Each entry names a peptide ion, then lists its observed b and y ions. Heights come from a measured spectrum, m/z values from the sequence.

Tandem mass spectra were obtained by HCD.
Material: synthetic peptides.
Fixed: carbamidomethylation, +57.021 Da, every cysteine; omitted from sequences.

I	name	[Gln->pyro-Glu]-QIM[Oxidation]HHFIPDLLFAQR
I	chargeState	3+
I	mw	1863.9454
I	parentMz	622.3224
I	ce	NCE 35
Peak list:
175.119, 24.0 <y1+> / 225.123, 3.0 <b2+> / 303.178, 5.0 <y2+>
323.642, 9.0 <b5++> / 374.215, 30.0 <y3+> / 397.176, 27.0 <b6++>
453.718, 14.0 <b7++> / 480.269, 17.0 <y8++> / 509.218, 9.0 <b4+>
521.283, 100.0 <y4+> / 559.758, 24.0 <b9++> / 616.300, 3.0 <b10++>
634.367, 53.0 <y5+> / 646.277, 54.0 <b5+> / 678.875, 3.0 <y11++>
747.451, 41.0 <y6+> / 793.345, 52.0 <b6+> / 862.478, 33.0 <y7+>
906.429, 41.0 <b7+> / 959.531, 71.0 <y8+> / 1118.509, 11.0 <b9+>
1231.593, 6.0 <b10+>
END

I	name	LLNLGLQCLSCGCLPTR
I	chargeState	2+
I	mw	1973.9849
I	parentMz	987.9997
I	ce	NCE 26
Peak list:
175.119, 14.0 <y1+> / 227.175, 18.0 <b2+> / 341.218, 84.0 <b3+>
373.219, 87.0 <y3+> / 454.302, 14.0 <b4+> / 486.303, 20.0 <y4+>
511.324, 21.0 <b5+> / 624.408, 14.0 <b6+> / 703.356, 34.0 <y6+>
732.841, 9.0 <y12++> / 752.466, 12.0 <b7+> / 761.352, 13.0 <y13++>
817.894, 32.0 <y14++> / 863.386, 43.0 <y7+> / 874.916, 27.0 <y15++>
912.497, 13.0 <b8+> / 931.458, 6.0 <y16++> / 950.418, 86.0 <y8+>
1025.581, 7.0 <b9+> / 1063.502, 44.0 <y9+> / 1223.533, 100.0 <y10+>
1351.592, 86.0 <y11+> / 1464.676, 26.0 <y12+> / 1521.697, 96.0 <y13+>
1602.780, 8.0 <b14+> / 1634.781, 9.0 <y14+>
END

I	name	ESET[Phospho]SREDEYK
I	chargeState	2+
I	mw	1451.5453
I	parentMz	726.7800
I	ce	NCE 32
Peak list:
147.113, 64.0 <y1+> / 310.176, 100.0 <y2+> / 439.219, 23.0 <y3+>
463.714, 13.0 <y7++> / 926.421, 22.0 <y7+>
END

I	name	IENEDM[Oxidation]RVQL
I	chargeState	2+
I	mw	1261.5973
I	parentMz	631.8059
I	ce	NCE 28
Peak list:
132.102, 4.0 <y1+> / 243.134, 80.0 <b2+> / 260.160, 14.0 <y2+>
357.177, 11.0 <b3+> / 359.229, 2.0 <y3+> / 452.695, 4.0 <b7++>
486.219, 5.0 <b4+> / 502.229, 9.0 <b8++> / 510.743, 17.0 <y8++>
515.330, 10.0 <y4+> / 566.259, 18.0 <b9++> / 575.264, 6.0 <y9++>
601.246, 4.0 <b5+> / 662.365, 21.0 <y5+> / 777.392, 36.0 <y6+>
904.383, 8.0 <b7+> / 906.435, 23.0 <y7+> / 1003.451, 35.0 <b8+>
1020.478, 100.0 <y8+> / 1131.510, 8.0 <b9+> / 1149.521, 28.0 <y9+>
END

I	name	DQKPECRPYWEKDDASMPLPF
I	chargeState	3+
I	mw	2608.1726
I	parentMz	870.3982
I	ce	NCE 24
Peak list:
166.086, 1.0 <y1+> / 244.093, 4.0 <b2+> / 263.139, 100.0 <y2+>
372.188, 1.0 <b3+> / 376.223, 3.0 <y3+> / 473.276, 6.0 <y4+>
745.330, 9.0 <b11++> / 809.378, 2.0 <b12++> / 924.404, 2.0 <b14++>
959.923, 2.0 <b15++> / 1003.439, 3.0 <b16++> / 1011.468, 1.0 <b8+>
1068.959, 21.0 <b17++> / 1117.486, 6.0 <b18++> / 1119.503, 12.0 <y18++>
1174.028, 73.0 <b19++> / 1174.531, 62.0 <b9+>
END

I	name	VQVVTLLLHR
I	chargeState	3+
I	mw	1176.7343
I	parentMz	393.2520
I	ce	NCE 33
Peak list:
156.593, 3.0 <y2++> / 175.119, 63.0 <y1+> / 213.135, 4.0 <y3++>
228.134, 49.0 <b2+> / 269.677, 8.0 <y4++> / 312.178, 37.0 <y2+>
326.219, 7.0 <y5++> / 327.203, 13.0 <b3+> / 376.742, 14.0 <y6++>
425.262, 73.0 <y3+> / 426.271, 21.0 <b4+> / 538.346, 80.0 <y4+>
651.430, 41.0 <y5+> / 752.478, 100.0 <y6+> / 753.487, 30.0 <b7+>
851.546, 37.0 <y7+>
END

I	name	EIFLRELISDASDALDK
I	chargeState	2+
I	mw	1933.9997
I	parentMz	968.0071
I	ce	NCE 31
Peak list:
147.113, 64.0 <y1+> / 243.134, 24.0 <b2+> / 262.140, 100.0 <y2+>
375.224, 48.0 <y3+> / 390.202, 27.0 <b3+> / 446.261, 86.0 <y4+>
503.286, 6.0 <b4+> / 561.288, 19.0 <y5+> / 608.832, 9.0 <b10++>
644.351, 11.0 <b11++> / 648.320, 29.0 <y6+> / 659.388, 12.0 <b5+>
687.867, 3.0 <b12++> / 716.868, 2.0 <y13++> / 719.357, 49.0 <y7+>
745.380, 14.0 <b13++> / 773.410, 2.0 <y14++> / 780.899, 10.0 <b14++>
788.430, 9.0 <b6+> / 834.384, 13.0 <y8+> / 846.944, 12.0 <y15++>
901.514, 33.0 <b7+> / 903.486, 28.0 <y16++> / 921.416, 48.0 <y9+>
1014.598, 73.0 <b8+> / 1034.500, 24.0 <y10+> / 1101.630, 18.0 <b9+>
1147.584, 13.0 <y11+> / 1216.657, 74.0 <b10+> / 1276.627, 12.0 <y12+>
1287.694, 17.0 <b11+> / 1374.726, 12.0 <b12+> / 1489.753, 66.0 <b13+>
1560.790, 28.0 <b14+> / 1673.875, 34.0 <b15+> / 1788.901, 18.0 <b16+>
END

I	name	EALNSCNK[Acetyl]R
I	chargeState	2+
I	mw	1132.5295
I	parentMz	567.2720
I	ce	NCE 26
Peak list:
175.119, 14.0 <y1+> / 201.087, 47.0 <b2+> / 314.171, 14.0 <b3+>
345.224, 9.0 <y2+> / 353.669, 6.0 <y5++> / 410.690, 26.0 <y6++>
428.214, 6.0 <b4+> / 459.267, 22.0 <y3+> / 467.232, 38.0 <y7++>
480.216, 1.0 <b8++> / 502.751, 5.0 <y8++> / 515.246, 4.0 <b5+>
619.298, 42.0 <y4+> / 706.330, 97.0 <y5+> / 820.373, 100.0 <y6+>
933.457, 26.0 <y7+>
END

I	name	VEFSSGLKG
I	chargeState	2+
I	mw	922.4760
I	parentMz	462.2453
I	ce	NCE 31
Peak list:
204.134, 29.0 <y2+> / 229.118, 61.0 <b2+> / 317.218, 5.0 <y3+>
348.190, 2.0 <y7++> / 374.240, 10.0 <y4+> / 376.187, 3.0 <b3+>
461.272, 17.0 <y5+> / 548.304, 33.0 <y6+> / 695.372, 100.0 <y7+>
824.415, 41.0 <y8+>
END

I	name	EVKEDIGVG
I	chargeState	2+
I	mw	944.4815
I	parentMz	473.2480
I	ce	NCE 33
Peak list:
175.108, 57.5 <y2+> / 229.118, 10.6 <b2+> / 232.129, 7.4 <y3+>
357.213, 5.3 <b3+> / 486.256, 24.5 <b4+> / 601.283, 26.6 <b5+>
714.367, 5.3 <b6+> / 717.378, 28.7 <y7+> / 771.388, 100.0 <b7+>
END

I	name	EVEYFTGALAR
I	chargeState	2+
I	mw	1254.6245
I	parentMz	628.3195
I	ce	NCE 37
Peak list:
175.119, 31.0 <y1+> / 229.118, 32.0 <b2+> / 246.156, 9.0 <y2+>
358.161, 14.0 <b3+> / 359.240, 10.0 <y3+> / 430.277, 9.0 <y4+>
487.299, 55.0 <y5+> / 588.346, 97.0 <y6+> / 735.415, 100.0 <y7+>
898.478, 66.0 <y8+> / 1027.521, 57.0 <y9+> / 1126.589, 2.0 <y10+>
END

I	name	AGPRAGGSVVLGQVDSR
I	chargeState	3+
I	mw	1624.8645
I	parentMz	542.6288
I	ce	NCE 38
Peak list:
129.066, 2.0 <b2+> / 175.119, 12.0 <y1+> / 262.151, 90.0 <y2+>
377.178, 13.0 <y3+> / 382.220, 2.0 <b4+> / 476.246, 13.0 <y4+>
604.305, 14.0 <y5+> / 654.332, 39.0 <b8+> / 661.326, 100.0 <y6+>
753.400, 82.0 <b9+> / 774.410, 48.0 <y7+> / 852.469, 47.0 <b10+>
873.479, 10.0 <y8+> / 1022.574, 2.0 <b12+>
END

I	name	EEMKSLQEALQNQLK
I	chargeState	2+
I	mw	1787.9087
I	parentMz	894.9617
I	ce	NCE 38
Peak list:
147.113, 25.0 <y1+> / 259.092, 100.0 <b2+> / 260.197, 28.0 <y2+>
388.255, 13.0 <y3+> / 390.133, 7.0 <b3+> / 488.226, 2.0 <b8++>
502.298, 50.0 <y4+> / 518.228, 5.0 <b4+> / 523.745, 3.0 <b9++>
605.260, 20.0 <b5+> / 630.357, 26.0 <y5+> / 701.338, 3.0 <b12++>
718.344, 8.0 <b6+> / 743.441, 26.0 <y6+> / 765.367, 2.0 <b13++>
765.919, 1.0 <y13++> / 814.478, 30.0 <y7+> / 846.403, 5.0 <b7+>
943.521, 27.0 <y8+> / 975.445, 3.0 <b8+> / 1046.482, 7.0 <b9+>
1071.579, 18.0 <y9+> / 1159.566, 7.0 <b10+> / 1184.663, 16.0 <y10+>
1271.695, 35.0 <y11+> / 1399.790, 7.0 <y12+> / 1401.668, 2.0 <b12+>
1530.831, 2.0 <y13+>
END